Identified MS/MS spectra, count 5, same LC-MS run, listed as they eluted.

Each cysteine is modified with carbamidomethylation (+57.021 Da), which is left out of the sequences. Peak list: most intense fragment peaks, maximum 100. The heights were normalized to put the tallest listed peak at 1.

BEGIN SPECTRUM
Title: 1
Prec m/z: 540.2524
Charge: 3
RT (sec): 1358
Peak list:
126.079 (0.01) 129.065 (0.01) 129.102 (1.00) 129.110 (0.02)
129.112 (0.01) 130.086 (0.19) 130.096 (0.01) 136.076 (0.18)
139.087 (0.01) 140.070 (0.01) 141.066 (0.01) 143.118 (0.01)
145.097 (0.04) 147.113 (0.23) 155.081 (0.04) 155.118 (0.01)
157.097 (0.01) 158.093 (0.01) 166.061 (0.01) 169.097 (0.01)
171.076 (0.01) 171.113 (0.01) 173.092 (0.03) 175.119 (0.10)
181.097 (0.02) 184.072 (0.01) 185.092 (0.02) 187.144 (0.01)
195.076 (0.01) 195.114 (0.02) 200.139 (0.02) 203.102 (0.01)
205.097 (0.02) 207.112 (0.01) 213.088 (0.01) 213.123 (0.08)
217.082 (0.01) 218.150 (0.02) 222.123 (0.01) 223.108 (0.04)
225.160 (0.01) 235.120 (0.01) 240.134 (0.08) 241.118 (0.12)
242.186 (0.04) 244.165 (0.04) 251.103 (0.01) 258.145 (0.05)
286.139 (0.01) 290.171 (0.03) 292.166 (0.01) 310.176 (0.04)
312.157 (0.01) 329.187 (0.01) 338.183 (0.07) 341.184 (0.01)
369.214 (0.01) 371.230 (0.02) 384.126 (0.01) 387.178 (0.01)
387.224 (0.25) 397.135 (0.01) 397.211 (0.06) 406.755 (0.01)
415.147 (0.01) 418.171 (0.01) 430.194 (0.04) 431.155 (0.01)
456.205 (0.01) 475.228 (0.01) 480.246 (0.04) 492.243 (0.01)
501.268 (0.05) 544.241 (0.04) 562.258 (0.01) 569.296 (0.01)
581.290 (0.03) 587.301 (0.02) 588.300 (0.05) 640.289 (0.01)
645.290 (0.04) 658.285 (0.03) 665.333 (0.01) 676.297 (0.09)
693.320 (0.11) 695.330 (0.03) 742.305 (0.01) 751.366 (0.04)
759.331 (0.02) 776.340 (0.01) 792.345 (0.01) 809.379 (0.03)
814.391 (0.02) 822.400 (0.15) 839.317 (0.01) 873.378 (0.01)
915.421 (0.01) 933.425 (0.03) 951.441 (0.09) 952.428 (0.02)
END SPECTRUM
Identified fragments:
147.113 y1 +K
310.176 y2 +Y
397.211 y3 +S
544.241 y4 +M(ox)
645.290 y5 +T
759.331 y6 +N
873.378 y7 +N
242.186 b2 +LK
371.230 b3 +E
587.301 b5 +TD
129.102 y1-H2O
130.086 y1-NH3
292.166 y2-H2O
480.246 y4-CH4SO
581.290 y5-CH4SO
742.305 y6-NH3
225.160 b2-NH3
569.296 b5-H2O
809.379 precursor²⁺
136.076 immonium Y
588.300 b5+i
Candidates:
1. LKETDSANNTM(ox)SYK with an M+1 precursor (confident)
Molecular formula: C66H108N18O27S; Monoisotopic mass: 1616.7352 Da; Cleavages seen: 10 of 13; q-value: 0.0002; Neutral mass: 1617.735 Da (M+1 peak)

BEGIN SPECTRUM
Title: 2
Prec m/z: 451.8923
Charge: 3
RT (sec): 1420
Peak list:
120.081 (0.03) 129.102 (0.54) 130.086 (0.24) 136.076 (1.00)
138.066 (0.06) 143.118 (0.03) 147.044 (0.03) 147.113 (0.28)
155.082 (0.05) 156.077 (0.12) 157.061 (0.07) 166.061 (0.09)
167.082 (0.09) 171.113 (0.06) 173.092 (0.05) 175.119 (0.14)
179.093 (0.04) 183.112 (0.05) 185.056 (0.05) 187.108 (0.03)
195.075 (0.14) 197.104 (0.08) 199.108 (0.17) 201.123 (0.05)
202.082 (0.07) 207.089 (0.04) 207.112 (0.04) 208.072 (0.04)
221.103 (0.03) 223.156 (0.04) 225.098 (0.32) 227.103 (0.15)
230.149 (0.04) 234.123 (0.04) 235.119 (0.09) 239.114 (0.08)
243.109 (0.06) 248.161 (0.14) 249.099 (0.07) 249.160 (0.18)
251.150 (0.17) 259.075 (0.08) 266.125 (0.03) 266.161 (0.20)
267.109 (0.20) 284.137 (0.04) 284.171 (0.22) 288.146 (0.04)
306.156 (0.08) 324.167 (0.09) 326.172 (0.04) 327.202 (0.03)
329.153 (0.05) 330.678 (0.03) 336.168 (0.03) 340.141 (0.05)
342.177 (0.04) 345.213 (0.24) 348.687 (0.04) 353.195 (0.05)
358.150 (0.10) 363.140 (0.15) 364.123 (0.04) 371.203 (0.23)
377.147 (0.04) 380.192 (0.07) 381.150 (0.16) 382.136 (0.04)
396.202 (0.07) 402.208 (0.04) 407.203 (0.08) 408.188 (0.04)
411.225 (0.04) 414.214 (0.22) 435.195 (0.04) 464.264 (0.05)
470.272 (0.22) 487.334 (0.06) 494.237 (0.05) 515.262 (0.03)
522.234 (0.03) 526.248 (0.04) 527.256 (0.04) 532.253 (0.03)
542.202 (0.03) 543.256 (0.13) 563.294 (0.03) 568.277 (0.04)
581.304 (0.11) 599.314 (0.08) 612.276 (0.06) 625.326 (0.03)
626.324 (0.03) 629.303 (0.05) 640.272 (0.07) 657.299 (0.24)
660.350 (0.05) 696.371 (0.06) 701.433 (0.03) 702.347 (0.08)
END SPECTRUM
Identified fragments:
147.113 y1 +K
284.171 y2 +H
371.203 y3 +S
470.272 y4 +V
599.314 y5 +E
696.371 y6 +P
348.687 y6²⁺
414.214 b3 +YLH
543.256 b4 +E
657.299 b5 +N
329.153 b5²⁺
129.102 y1-H2O
130.086 y1-NH3
266.161 y2-H2O
353.195 y3-H2O
581.304 y5-H2O
396.202 b3-H2O
640.272 b5-NH3
526.248 b9-H2O²⁺
249.160 a2
515.262 a4
629.303 a5
306.156 int(VSH-H2O)
324.167 int(VSH)
326.172 int(PEV)
363.140 int(HEN-H2O)
380.192 int(LHE)
381.150 int(HEN)
494.237 int(LHEN)
136.076 immonium Y
Candidates:
1. YLHENPEVSHK with an M+1 precursor (confident)
Molecular formula: C60H89N17O19; Monoisotopic mass: 1351.6521 Da; Cleavages seen: 8 of 10; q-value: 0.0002; Neutral mass: 1352.655 Da (M+1 peak)

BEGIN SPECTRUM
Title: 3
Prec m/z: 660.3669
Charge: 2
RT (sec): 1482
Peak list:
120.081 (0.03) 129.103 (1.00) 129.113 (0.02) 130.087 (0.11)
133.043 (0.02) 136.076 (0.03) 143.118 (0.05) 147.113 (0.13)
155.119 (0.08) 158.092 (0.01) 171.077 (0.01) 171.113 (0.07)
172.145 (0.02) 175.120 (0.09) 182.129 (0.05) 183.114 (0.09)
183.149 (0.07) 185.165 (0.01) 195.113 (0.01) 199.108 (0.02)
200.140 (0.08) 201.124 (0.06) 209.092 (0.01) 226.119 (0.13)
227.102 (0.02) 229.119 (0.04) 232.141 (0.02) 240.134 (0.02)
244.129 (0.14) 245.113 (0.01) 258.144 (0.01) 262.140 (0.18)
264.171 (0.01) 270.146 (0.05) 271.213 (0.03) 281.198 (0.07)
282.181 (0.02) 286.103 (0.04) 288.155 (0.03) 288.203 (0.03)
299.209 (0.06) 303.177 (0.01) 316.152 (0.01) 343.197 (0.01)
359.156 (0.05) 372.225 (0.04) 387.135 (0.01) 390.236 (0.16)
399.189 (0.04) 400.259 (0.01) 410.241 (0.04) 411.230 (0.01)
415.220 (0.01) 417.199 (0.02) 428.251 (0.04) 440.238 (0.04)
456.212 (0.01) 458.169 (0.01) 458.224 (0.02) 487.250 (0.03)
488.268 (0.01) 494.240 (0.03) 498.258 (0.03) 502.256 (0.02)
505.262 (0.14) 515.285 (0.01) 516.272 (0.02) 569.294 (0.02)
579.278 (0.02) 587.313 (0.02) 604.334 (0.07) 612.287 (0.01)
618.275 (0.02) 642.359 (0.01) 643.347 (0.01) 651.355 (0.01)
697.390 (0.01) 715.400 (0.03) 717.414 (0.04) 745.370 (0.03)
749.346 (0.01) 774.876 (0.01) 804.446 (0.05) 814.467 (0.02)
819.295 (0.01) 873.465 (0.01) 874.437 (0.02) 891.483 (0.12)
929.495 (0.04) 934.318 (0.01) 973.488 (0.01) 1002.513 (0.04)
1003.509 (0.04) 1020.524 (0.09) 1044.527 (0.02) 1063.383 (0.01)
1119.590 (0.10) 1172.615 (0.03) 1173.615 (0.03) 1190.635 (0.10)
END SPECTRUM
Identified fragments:
147.113 y1 +K
262.140 y2 +D
390.236 y3 +K
505.262 y4 +D
604.334 y5 +V
717.414 y6 +L
804.446 y7 +S
891.483 y8 +S
1020.524 y9 +E
1119.590 y10 +V
1190.635 y11 +A
200.140 b2 +KA
299.209 b3 +V
428.251 b4 +E
515.285 b5 +S
715.400 b7 +SL
814.467 b8 +V
929.495 b9 +D
1172.615 b11 +KD
129.103 y1-H2O
130.087 y1-NH3
244.129 y2-H2O
245.113 y2-NH3
372.225 y3-H2O
487.250 y4-H2O
873.465 y8-H2O
1002.513 y9-H2O
502.256 y9-NH3²⁺
182.129 b2-H2O
183.114 b2-NH3
281.198 b3-H2O
282.181 b3-NH3
410.241 b4-H2O
498.258 b5-NH3
697.390 b7-H2O
172.145 a2
271.213 a3
400.259 a4
651.355 precursor-NH3²⁺
143.118 int(AV-CO)
171.113 int(AV)
201.124 int(SL)
229.119 int(VE)
270.146 int(SSL-H2O)
288.155 int(SSL)
316.152 int(VES)
343.197 int(VDK)
359.156 int(DKD)
415.220 int(SLVD)
417.199 int(ESSL)
458.224 int(VDKD)
1003.509 y9-H2O+i
1173.615 b11+i
Candidates:
1. KAVESSLVDKDK with an M+1 precursor (confident)
Molecular formula: C56H99N15O21; Monoisotopic mass: 1317.7140 Da; Cleavages seen: 11 of 11; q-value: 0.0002; Neutral mass: 1318.719 Da (M+1 peak)

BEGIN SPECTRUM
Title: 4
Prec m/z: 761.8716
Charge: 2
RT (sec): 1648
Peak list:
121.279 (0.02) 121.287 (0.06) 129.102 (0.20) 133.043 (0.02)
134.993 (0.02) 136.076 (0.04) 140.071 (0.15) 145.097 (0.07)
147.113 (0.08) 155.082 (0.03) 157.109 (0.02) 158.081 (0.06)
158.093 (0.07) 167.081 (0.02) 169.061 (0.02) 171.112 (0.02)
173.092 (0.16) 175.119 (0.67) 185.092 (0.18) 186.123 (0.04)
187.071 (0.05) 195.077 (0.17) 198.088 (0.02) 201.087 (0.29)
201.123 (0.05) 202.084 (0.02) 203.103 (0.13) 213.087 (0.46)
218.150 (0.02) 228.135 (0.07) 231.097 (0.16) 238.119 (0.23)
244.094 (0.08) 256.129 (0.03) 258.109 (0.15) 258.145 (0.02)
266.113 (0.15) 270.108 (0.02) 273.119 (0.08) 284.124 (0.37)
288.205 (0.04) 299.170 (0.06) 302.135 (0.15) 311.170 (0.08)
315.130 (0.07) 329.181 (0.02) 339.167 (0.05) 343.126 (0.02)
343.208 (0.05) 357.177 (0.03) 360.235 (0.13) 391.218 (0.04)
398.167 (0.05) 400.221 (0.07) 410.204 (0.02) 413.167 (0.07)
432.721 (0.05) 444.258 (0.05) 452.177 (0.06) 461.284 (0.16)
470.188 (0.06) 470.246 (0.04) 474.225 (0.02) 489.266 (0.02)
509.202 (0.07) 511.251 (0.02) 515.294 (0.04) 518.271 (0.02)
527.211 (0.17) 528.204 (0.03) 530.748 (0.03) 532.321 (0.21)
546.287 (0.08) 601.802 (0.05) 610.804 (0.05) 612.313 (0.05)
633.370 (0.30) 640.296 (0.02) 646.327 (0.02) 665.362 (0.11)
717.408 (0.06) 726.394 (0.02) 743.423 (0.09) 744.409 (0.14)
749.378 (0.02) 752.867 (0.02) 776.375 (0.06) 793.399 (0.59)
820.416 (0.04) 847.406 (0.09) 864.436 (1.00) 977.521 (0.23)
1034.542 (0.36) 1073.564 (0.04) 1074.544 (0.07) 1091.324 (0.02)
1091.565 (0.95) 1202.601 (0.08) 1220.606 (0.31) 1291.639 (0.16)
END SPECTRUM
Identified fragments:
175.119 y1 +R
360.235 y3 +GK
461.284 y4 +T
532.321 y5 +A
633.370 y6 +T
793.399 y7 +C
864.436 y8 +A
432.721 y8²⁺
977.521 y9 +L
489.266 y9²⁺
1034.542 y10 +G
1091.565 y11 +G
546.287 y11²⁺
1220.606 y12 +E
610.804 y12²⁺
1291.639 y13 +A
646.327 y13²⁺
231.097 b2 +ET
302.135 b3 +A
157.109 y1-H2O
158.093 y1-NH3
343.208 y3-NH3
444.258 y4-NH3
515.294 y5-NH3
776.375 y7-NH3
847.406 y8-NH3
1074.544 y11-NH3
1202.601 y12-H2O
601.802 y12-H2O²⁺
213.087 b2-H2O
284.124 b3-H2O
413.167 b4-H2O
470.188 b5-H2O
527.211 b6-H2O
640.296 b7-H2O
203.103 a2
145.097 int(TA-CO)
155.082 int(TA-H2O)
169.061 int(EG-H2O)
171.112 int(GL)
173.092 int(TA)
186.123 int(GK)
187.071 int(EG)
201.087 int(AE)
228.135 int(GGL)
244.094 int(EGG)
258.109 int(AEG)
299.170 int(GGLA)
315.130 int(AEGG)
357.177 int(EGGL)
133.043 immonium C(cam)
Candidates:
1. ETAEGGLACTATGKR with an M+1 precursor (confident)
Molecular formula: C60H104N20O24S; Monoisotopic mass: 1520.7253 Da; Cleavages seen: 12 of 14; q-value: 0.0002; Neutral mass: 1521.729 Da (M+1 peak)

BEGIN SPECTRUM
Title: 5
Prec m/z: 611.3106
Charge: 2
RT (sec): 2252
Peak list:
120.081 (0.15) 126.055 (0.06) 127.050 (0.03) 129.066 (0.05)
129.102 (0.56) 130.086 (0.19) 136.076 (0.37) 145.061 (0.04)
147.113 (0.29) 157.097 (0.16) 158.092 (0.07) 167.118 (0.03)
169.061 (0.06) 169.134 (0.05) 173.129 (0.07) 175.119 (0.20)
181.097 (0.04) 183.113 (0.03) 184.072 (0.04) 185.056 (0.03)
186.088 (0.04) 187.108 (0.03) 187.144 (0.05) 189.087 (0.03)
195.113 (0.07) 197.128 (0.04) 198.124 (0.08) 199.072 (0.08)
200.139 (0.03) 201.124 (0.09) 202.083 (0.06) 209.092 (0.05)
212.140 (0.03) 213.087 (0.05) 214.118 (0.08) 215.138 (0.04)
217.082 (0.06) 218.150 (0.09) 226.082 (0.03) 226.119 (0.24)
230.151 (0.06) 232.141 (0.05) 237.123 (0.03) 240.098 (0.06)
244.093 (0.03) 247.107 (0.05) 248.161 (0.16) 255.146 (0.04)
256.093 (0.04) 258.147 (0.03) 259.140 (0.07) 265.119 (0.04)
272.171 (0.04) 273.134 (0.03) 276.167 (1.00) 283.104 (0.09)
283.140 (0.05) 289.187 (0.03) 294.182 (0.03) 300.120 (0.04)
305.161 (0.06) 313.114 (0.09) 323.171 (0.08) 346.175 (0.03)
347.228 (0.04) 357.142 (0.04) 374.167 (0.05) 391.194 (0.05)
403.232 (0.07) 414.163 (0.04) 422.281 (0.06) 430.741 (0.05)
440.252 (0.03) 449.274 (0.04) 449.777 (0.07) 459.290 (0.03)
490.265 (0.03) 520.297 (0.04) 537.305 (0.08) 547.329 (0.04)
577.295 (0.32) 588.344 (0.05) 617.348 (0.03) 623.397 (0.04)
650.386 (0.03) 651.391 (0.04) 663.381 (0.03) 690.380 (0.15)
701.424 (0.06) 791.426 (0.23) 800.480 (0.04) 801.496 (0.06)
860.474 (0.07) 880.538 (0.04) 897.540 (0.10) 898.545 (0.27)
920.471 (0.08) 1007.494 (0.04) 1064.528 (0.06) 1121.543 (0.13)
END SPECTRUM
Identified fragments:
175.119 y1 +R
276.167 y2 +T
391.194 y3 +D
490.265 y4 +V
577.295 y5 +S
690.380 y6 +I
791.426 y7 +T
920.471 y8 +E
1007.494 y9 +S
1064.528 y10 +G
1121.543 y11 +G
157.097 b2 +VG
214.118 b3 +G
158.092 y1-NH3
259.140 y2-NH3
374.167 y3-NH3
283.140 b4-H2O
129.102 a2
184.072 int(GGS-H2O)
202.083 int(GGS)
Candidates:
1. VGGSETISVDTR with an M+1 precursor (confident)
Molecular formula: C49H85N15O21; Monoisotopic mass: 1219.6044 Da; Cleavages seen: 11 of 11; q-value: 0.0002; Neutral mass: 1220.607 Da (M+1 peak)

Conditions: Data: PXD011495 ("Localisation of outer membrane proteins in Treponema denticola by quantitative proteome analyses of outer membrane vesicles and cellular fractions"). The sample under study is from Treponema denticola ATCC 35405. The sample: strain: ATCC 35405. The protease here was trypsin. The instrument was Q Exactive, and the fragmentation method was HCD.